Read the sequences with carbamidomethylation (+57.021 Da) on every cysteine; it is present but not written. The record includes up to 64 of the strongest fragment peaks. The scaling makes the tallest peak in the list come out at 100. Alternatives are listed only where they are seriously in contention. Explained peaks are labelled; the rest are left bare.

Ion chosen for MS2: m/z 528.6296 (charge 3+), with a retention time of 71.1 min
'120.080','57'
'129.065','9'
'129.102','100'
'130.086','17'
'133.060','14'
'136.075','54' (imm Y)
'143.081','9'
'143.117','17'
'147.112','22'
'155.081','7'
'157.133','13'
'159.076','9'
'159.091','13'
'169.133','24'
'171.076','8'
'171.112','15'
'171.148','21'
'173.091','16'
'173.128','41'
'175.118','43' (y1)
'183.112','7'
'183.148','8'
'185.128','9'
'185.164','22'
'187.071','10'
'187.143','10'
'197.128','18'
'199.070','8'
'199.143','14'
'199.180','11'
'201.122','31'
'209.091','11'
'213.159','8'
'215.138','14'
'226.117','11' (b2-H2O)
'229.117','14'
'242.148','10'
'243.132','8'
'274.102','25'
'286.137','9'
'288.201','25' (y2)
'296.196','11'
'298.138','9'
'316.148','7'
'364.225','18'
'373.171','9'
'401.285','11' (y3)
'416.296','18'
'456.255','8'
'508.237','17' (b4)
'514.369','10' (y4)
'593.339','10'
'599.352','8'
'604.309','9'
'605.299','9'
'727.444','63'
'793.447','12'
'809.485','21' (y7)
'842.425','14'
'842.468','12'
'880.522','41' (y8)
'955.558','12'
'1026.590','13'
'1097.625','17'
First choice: DKYTPVAD[Dehydrated]TPILIR 55%; DKYTPVADT[Dehydrated]PILIR 30%
Organism: Mus musculus
Precursor neutral mass: 1582.867 Da

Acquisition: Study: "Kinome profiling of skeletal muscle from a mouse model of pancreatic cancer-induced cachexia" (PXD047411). Sample organism: Mus musculus. Quadriceps lysate (1 mg protein) enriched on multiplexed kinase inhibitor beads, then reduced, alkylated and digested with trypsin; C18 cleanup; nanoLC C18 120-min gradient; Orbitrap data-dependent acquisition with HCD. Proteins were proteolysed with trypsin. Spectra were acquired by HCD fragmentation; the instrument was Q Exactive HF.